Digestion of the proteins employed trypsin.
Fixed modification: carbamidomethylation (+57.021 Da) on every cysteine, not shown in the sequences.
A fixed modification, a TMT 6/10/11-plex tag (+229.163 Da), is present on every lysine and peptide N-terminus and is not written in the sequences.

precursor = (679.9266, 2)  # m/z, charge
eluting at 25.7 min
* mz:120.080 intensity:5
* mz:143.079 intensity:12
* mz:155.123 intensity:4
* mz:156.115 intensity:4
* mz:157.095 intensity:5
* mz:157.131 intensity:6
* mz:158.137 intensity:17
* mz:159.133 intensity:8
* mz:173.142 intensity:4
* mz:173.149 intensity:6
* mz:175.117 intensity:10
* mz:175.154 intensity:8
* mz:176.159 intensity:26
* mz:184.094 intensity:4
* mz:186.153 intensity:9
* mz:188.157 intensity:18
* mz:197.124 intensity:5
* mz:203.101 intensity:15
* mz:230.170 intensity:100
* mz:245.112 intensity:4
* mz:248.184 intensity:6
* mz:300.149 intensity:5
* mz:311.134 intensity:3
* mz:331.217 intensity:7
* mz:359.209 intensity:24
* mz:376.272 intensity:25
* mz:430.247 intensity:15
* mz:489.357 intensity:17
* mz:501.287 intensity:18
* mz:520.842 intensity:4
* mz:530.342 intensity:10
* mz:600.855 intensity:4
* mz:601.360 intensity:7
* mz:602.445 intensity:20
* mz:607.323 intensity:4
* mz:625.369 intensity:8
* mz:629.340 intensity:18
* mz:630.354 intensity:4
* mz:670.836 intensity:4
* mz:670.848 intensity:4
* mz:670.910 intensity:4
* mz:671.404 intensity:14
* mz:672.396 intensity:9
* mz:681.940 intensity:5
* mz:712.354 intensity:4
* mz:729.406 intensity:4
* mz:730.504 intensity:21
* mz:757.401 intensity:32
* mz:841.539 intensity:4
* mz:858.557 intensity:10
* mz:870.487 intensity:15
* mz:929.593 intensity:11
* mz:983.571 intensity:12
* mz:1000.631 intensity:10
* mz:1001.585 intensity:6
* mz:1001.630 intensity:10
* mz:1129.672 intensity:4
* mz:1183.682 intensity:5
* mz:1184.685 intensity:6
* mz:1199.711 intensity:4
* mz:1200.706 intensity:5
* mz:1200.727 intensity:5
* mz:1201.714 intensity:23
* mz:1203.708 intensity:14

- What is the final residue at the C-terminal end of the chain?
  It is lysine (K).

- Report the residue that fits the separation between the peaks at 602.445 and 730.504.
  That is a gap of 128.059, so it matches glutamine (Q) (residue mass 128.059).

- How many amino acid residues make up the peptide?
  Residues: 8.

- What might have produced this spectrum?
  EAAQQIIK [firm]

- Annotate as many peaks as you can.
  230.170 → tag ion
331.217 → a1
359.209 → b1
376.272 → y1
430.247 → b2
489.357 → y2
501.287 → b3
602.445 → y3
629.340 → b4
670.910 → p-H2O^2
671.404 → p-NH3^2
729.406 → a5
730.504 → y4
757.401 → b5
841.539 → y5-NH3
858.557 → y5
870.487 → b6
929.593 → y6
983.571 → b7
1000.631 → y7
1001.630 → y7 M+1